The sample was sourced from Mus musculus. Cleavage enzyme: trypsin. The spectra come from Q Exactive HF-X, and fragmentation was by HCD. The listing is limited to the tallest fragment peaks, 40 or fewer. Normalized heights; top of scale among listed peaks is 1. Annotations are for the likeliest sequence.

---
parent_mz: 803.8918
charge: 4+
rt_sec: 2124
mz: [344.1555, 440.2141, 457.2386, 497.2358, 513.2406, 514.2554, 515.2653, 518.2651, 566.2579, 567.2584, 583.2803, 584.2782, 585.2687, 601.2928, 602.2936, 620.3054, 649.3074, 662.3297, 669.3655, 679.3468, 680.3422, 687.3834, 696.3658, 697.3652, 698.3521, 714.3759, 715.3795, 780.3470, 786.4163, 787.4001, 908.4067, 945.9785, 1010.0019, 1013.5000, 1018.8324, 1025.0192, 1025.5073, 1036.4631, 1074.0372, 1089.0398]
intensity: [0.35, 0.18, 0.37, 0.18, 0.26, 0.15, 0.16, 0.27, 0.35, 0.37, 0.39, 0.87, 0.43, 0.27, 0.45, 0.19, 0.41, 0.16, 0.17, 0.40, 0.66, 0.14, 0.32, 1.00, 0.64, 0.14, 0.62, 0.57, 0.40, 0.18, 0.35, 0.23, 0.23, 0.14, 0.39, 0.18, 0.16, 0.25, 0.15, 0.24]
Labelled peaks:
344.16 → int. QQS
518.27 → y4
649.31 → y5
780.35 → y6
908.41 → y7
1018.83 → y26^3
1025.02 → b19^2
1036.46 → y8
1089.04 → b20^2
Shortlist:
1. SAPSANRQQQDQQGRPLSVQQQMMQQSR, probability 0.90
Error: +1.8 ppm
Intensity explained: 23%
Bonds covered: 7 of 27
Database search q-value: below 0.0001
Measured neutral mass: 3211.538 Da